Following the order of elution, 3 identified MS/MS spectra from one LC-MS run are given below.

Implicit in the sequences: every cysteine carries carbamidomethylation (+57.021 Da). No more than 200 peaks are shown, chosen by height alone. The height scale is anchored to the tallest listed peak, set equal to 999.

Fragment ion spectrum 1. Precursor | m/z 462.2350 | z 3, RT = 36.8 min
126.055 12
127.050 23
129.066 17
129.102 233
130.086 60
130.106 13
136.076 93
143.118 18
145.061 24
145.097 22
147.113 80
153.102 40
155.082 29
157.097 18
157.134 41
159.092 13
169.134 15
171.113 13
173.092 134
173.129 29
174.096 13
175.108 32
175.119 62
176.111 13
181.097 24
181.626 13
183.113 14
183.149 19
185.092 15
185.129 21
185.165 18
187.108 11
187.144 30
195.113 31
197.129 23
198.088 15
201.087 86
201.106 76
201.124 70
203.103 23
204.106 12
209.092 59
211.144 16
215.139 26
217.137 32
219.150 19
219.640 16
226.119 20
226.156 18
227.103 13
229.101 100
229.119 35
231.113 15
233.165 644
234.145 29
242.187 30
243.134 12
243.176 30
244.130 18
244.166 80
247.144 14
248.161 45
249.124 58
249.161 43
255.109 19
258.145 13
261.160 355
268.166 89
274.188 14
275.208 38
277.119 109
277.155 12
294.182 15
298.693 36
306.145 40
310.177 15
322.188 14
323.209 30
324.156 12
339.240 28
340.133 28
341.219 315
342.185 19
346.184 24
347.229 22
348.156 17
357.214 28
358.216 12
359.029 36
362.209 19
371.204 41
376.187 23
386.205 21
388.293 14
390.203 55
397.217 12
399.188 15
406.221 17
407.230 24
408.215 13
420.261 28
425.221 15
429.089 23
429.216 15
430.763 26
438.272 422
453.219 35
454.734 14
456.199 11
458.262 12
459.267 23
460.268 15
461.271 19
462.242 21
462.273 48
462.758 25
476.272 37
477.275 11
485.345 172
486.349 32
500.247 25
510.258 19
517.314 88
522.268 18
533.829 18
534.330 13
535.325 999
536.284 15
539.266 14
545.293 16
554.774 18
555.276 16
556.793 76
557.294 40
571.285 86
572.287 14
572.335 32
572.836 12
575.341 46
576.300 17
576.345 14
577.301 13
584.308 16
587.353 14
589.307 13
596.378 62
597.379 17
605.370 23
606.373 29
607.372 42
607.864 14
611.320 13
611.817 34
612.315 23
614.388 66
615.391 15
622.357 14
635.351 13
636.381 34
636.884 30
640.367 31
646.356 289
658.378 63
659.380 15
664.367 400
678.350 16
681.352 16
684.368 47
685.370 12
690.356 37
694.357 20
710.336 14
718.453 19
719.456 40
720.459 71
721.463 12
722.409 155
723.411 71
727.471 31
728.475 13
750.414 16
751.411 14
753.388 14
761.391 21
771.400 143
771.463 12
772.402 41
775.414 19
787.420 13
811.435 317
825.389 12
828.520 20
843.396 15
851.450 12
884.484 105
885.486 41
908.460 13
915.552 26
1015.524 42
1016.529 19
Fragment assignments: y1 147.11; y2 234.15; y3 371.20; y4 500.25; y5 571.29; y6 684.37; y7 771.40; y7^2 386.21; y8 884.48; y9 1015.52; y10^2 556.79; b2 145.06; y1-H2O 129.10; y1-NH3 130.09; y7-H2O 753.39; y11-H2O^2 611.82; b2-H2O 127.05; b3-H2O 255.11; y1-H2O M+1 130.11; y10^2 M+1 557.29; y5 M+1 572.29; y11-H2O^2 M+1 612.32; y6 M+1 685.37; y7 M+1 772.40; y8 M+1 885.49; y9 M+1 1016.53
Rank 1: GSQPMISLAEHSK (confidence 90%)
Theoretical neutral mass: 1383.6816 Da | Error: +1.1 ppm | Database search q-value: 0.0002 | Protein's organism: Cricetulus griseus
Another precursor seems to contribute: IFEPPPPK, 2+, precursor 462.76. Ions: y2 244.17; b2 261.16; y3 341.22; b3 390.20; y4 438.27; y5 535.33; b5 584.31; y6 664.37; y7 811.44

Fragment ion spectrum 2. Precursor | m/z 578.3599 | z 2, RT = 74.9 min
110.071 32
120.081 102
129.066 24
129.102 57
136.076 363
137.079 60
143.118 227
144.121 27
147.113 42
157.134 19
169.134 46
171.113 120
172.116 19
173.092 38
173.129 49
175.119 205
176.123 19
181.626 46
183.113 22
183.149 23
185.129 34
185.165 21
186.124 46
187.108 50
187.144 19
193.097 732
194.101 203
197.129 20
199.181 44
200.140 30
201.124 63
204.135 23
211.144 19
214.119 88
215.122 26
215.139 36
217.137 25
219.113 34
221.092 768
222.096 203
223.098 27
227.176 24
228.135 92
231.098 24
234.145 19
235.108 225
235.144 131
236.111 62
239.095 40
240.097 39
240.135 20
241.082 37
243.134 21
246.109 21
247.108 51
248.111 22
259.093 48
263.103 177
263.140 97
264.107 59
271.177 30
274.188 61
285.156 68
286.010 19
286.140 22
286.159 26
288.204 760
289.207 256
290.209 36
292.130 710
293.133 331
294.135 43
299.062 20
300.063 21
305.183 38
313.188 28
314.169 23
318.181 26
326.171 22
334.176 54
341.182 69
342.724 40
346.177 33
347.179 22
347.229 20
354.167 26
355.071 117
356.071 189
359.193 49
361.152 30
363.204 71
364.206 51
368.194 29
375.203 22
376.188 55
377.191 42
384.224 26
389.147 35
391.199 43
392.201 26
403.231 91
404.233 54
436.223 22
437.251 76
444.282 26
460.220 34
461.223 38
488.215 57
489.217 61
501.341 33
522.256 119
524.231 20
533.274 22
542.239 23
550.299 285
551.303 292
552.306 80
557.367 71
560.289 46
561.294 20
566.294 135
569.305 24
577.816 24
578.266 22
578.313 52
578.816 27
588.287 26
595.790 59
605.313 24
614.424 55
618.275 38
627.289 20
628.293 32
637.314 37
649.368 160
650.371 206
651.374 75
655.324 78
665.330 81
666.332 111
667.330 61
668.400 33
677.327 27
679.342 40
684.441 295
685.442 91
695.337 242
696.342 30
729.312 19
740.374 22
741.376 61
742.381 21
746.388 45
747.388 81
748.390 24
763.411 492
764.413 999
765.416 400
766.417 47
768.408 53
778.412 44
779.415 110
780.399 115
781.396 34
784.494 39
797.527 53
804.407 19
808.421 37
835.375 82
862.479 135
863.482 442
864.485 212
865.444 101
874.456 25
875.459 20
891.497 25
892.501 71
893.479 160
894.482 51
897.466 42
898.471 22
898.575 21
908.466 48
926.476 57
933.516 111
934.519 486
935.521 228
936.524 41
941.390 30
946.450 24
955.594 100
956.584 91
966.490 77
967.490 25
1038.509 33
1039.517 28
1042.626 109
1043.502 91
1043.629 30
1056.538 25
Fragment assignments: y1 175.12; y2 288.20; y6 684.44; y6^2 342.72; y7 797.53; y8 898.58; y9 955.59; y10 1042.63; b2 201.12; b4 359.19; y2-NH3 271.18; b2-H2O 183.11; b3-H2O 240.14; b4-H2O 341.18; a2 173.13; y1 M+1 176.12; y2 M+1 289.21; y2 M+2 290.21; y6 M+1 685.44; y10 M+1 1043.63
Rank 1: ISGTLPLVSLR (confidence 90%)
Theoretical neutral mass: 1154.7023 Da | Error: +2.5 ppm | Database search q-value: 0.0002
Another precursor seems to contribute: GYAVNVFDIR, 2+, precursor 577.31. Ions: b2 221.09; b3 292.13; b4 391.20; y3 403.23; y4 550.30; y5 649.37; y6 763.41; y7 862.48; y8 933.52

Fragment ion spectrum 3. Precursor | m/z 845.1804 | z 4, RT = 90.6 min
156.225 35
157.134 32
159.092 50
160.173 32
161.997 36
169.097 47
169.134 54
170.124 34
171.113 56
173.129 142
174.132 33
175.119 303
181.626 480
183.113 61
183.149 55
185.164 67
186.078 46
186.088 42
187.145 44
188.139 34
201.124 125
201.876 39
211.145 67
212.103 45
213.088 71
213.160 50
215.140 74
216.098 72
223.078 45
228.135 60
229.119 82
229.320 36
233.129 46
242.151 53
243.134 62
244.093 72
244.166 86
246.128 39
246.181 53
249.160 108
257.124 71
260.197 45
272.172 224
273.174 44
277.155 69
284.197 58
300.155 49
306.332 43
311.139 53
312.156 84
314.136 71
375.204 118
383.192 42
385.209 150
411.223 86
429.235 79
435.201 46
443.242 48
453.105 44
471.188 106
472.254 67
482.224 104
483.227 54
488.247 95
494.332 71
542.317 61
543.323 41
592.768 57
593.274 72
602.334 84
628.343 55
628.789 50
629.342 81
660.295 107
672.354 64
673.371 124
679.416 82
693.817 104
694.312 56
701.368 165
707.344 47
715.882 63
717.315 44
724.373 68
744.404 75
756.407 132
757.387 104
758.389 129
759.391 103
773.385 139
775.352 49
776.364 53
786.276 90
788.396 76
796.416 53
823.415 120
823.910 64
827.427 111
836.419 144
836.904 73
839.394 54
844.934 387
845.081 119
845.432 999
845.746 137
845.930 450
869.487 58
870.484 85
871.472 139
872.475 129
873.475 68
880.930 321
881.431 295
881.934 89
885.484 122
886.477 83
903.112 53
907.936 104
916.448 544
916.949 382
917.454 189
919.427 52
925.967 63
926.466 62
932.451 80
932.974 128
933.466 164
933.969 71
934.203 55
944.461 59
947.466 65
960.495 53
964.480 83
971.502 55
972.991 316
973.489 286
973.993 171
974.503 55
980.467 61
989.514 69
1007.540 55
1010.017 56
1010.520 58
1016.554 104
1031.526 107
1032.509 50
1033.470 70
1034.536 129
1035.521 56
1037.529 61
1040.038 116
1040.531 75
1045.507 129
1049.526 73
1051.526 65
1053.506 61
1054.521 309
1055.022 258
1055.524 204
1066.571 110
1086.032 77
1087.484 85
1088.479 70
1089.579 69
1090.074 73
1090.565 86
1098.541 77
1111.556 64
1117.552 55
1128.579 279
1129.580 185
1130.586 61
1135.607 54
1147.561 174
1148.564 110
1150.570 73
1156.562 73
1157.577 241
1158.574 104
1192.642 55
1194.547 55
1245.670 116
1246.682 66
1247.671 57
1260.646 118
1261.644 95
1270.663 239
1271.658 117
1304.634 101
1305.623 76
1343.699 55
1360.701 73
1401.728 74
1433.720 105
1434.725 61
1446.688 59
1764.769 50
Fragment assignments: y2 246.18; y3^2 173.13; y5 602.33; y6 673.37; y7 788.40; y9 932.45; y10 1031.53; y11 1128.58; y13 1343.70; y13^2 672.35; y16^2 823.42; y17^2 880.93; y18^2 916.45; y19^2 972.99; y20^2 1054.52; b2 171.11; b3 284.20; b5 494.33; b7 679.42; b12 1157.58; b13 1270.66; b14 1433.72; y11-NH3 1111.56; y18-NH3^2 907.94; y19-NH3^2 964.48; y20-H2O^2 1045.51; a12 1129.58; int(LAD) 300.16; y16^2 M+1 823.91; y17^2 M+1 881.43; y17^2 M+2 881.93; y18^2 M+1 916.95; y18^2 M+2 917.45; y19^2 M+1 973.49; y19^2 M+2 973.99; y19^2 M+3 974.50; y20^2 M+1 1055.02; y20^2 M+2 1055.52; a12 M+1 1130.59; b12 M+1 1158.57; b13 M+1 1271.66; b14 M+1 1434.73
Rank 1: LGLPIGQGGFGCIYLADTNSSKPVGSDAPCVVK (confidence 99%)
Theoretical neutral mass: 3376.6795 Da | Error: +3.8 ppm | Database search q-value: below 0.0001 | Protein's organism: Cricetulus griseus
Another precursor seems to contribute: DITVILNAVNAECQK, 2+, precursor 844.44. Ions: b2 229.12; b4 429.24; y3 435.20; b5 542.32; y8 919.43; y9 1033.47

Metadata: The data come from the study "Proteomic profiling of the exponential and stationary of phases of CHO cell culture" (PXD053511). Sample from Cricetulus griseus. Sample conditions: strain: CHO-K1GS (non-antibody producing); material: cell pellet; medium: CD FortiCHO with 4 mM L-glutamine; treatment: cycloheximide before harvest; dose: 100 µg/ml for 5 min; time: 96 h (exponential phase). Enzyme used for proteolysis: trypsin. MS2 spectra: HCD, acquired on Orbitrap Eclipse.